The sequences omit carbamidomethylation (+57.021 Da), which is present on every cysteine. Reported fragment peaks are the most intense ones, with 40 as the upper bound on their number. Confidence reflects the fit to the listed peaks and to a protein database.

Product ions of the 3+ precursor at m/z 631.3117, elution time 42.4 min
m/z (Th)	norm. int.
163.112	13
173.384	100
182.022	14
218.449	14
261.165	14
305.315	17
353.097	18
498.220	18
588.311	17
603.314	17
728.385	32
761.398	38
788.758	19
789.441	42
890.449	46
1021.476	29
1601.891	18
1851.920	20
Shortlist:
  EGTDLLLEMEESGVIEK (0.60)
Fragment matches:
m/z 761.398: y7
m/z 890.449: y8
m/z 1021.476: y9
m/z 498.220: b5-H2O

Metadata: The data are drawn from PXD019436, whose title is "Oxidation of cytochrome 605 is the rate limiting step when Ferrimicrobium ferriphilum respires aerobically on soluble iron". The material is from Ferrimicrobium acidiphilum DSM 19497. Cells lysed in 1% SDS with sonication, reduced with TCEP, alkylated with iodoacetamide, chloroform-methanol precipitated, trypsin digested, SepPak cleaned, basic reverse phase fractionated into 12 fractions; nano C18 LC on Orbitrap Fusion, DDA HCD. Recorded for this sample: strain: DSM 19497; material: cells. Digested with trypsin. Spectra were recorded on Orbitrap Fusion using HCD fragmentation.